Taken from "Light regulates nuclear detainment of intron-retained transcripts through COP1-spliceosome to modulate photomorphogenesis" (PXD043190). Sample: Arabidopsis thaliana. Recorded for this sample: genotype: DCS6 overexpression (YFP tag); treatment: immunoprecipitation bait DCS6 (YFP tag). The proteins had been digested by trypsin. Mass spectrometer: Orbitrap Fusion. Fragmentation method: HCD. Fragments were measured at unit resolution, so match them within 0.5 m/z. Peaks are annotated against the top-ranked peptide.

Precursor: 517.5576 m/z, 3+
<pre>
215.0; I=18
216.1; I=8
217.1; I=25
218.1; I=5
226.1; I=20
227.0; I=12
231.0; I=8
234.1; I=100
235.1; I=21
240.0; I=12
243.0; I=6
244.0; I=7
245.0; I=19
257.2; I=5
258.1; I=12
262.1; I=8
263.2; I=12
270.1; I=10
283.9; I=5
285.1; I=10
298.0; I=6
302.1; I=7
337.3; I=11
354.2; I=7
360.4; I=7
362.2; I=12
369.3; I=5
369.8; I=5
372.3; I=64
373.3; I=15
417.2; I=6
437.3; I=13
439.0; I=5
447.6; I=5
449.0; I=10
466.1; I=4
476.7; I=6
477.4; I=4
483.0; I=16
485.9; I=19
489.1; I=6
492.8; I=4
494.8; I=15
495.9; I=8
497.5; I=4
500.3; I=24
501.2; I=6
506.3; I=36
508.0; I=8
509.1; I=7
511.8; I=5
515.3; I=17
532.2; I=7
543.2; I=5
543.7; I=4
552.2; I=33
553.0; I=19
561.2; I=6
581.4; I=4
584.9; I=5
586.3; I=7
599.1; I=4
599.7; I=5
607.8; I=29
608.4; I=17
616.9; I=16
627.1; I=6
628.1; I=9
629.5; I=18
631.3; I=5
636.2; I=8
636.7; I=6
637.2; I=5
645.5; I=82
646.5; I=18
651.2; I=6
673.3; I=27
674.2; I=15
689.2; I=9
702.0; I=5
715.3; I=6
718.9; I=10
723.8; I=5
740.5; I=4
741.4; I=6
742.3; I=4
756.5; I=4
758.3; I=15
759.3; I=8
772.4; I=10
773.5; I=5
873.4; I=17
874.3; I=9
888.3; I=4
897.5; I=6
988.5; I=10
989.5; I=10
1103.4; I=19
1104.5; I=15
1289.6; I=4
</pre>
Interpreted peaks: 372.3 is y3 +PQK; 500.3 is y4 +K; 629.5 is y5 +E; 758.3 is y6 +E; 873.4 is y7 +D; 437.3 is y7²⁺; 988.5 is y8 +D; 494.8 is y8²⁺; 1103.4 is y9 +D; 552.2 is y9²⁺; 616.9 is y10²⁺ +E; 1289.6 is y11 +G; 645.5 is y11²⁺; 718.9 is y12²⁺ +F; 262.1 is b2 +NF; 354.2 is y3-H2O; 741.4 is y6-NH3; 485.9 is y8-H2O²⁺; 607.8 is y10-H2O²⁺; 245.0 is b2-NH3; 234.1 is a2; 373.3 is y3 iso1; 501.2 is y4 iso1; 759.3 is y6 iso1; 874.3 is y7 iso1; 1104.5 is y9 iso1
Peptide: NFGEDDDEEKPQK [0.99]
Modified residues: none; Chemical formula: C64H95N17O28; Matched intensity: 46%; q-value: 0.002; Cleavage: one end was not made by the enzyme